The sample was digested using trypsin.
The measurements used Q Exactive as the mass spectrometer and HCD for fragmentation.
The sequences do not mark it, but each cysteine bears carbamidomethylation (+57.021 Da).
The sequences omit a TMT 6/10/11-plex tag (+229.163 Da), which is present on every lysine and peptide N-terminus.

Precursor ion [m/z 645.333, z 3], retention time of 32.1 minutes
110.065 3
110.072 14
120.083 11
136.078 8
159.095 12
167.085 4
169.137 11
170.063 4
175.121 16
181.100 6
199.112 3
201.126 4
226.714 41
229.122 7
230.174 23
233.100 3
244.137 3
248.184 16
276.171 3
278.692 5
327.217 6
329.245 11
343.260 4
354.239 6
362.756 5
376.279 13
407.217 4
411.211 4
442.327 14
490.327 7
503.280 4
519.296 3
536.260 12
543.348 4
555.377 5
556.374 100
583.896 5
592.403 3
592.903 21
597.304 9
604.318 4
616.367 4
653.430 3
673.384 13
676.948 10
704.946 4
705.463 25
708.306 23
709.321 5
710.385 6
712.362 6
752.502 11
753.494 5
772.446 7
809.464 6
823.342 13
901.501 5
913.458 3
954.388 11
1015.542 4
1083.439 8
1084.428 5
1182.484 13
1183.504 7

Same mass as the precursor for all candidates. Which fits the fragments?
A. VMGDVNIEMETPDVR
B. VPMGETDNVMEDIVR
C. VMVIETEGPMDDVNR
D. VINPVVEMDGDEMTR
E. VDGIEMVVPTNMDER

Candidate D, VINPVVEMDGDEMTR.

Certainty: 99%
Annotated peaks:
- b3, 556.374
- whole tag, 230.174
- y6, 708.306
- y1, 175.121
- b2, 442.327
- y10, 1182.484
- y7, 823.342
- y4, 536.260
- b5, 752.502
- b1, 329.245
- y8, 954.388
- y9, 1083.439
- y10 isotope, 1183.504
- y9 isotope, 1084.428
- y6 isotope, 709.321
- b5 isotope, 753.494
- y3, 407.217
- b4, 653.430
- y2, 276.171